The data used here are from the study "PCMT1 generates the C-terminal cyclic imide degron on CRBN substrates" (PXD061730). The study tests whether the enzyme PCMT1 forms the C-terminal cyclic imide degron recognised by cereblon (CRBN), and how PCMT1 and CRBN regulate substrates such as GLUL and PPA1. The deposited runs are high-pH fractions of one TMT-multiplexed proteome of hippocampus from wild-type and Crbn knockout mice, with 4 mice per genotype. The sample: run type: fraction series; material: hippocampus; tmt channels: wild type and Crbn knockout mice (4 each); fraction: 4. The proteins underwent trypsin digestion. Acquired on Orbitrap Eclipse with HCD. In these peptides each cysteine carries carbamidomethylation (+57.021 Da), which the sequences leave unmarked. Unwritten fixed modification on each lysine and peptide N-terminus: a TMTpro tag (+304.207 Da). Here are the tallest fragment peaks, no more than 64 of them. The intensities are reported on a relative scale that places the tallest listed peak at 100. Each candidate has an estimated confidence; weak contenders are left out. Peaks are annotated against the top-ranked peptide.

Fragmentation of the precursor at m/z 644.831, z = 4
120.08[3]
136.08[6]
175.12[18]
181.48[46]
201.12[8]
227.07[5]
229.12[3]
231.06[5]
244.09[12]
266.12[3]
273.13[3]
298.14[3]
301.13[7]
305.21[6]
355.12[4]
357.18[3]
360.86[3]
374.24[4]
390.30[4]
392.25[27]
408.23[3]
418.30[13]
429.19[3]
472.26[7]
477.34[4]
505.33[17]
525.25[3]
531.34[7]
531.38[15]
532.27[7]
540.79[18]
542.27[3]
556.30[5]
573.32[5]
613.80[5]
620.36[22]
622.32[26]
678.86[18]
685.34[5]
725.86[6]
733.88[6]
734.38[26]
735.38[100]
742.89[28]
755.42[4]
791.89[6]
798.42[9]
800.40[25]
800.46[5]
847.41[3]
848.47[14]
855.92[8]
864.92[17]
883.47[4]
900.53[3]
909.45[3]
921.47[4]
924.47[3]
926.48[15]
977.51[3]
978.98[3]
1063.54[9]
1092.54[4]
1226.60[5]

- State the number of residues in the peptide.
  18 residues in total.

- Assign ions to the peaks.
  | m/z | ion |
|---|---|
| 175.12 | y1 |
| 573.32 | y4 |
| 408.23 | y6^2+ |
| 472.26 | y7^2+ |
| 540.79 | y8^2+ |
| 360.86 | y8^3+ |
| 622.32 | y9^2+ |
| 678.86 | y10^2+ |
| 742.89 | y11^2+ |
| 800.40 | y12^2+ |
| 864.92 | y13^2+ |
| 921.47 | y14^2+ |
| 978.98 | y15^2+ |
| 392.25 | b1 |
| 505.33 | b2 |
| 620.36 | b3 |
| 735.38 | b4 |
| 848.47 | b5 |
| 977.51 | b6 |
| 1092.54 | b7 |
| 556.30 | y4-17 |
| 685.34 | y5-17 |
| 798.42 | y6-17 |
| 926.48 | y7-17 |
| 1063.54 | y8-17 |
| 532.27 | y8-17^2+ |
| 1226.60 | y9-17 |
| 613.80 | y9-17^2+ |
| 733.88 | y11-18^2+ |
| 734.38 | y11-17^2+ |
| 791.89 | y12-17^2+ |
| 855.92 | y13-18^2+ |
| 477.34 | a2 |
| 201.12 | internal ID-28 |
| 229.12 | internal ID |
| 231.06 | internal DD |
| 244.09 | internal DQ |
| 266.12 | internal HQ |
| 273.13 | internal YH-28 |
| 301.13 | internal YH |
| 357.18 | internal DQL |
| 429.19 | internal YHQ |
| 542.27 | internal QLYH |
| 136.08 | imm. Y |
| 305.21 | cleaved tag |

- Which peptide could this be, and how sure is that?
  #1 SIDDLEDQLYHQLEQNRR (confident, 99%)

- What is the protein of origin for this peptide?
  Tropomyosin 1, alpha (Tpm1, E9Q452, Mus musculus), residues 252 to 269.

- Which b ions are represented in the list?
  b1, b2, b3, b4, b5, b6 and b7.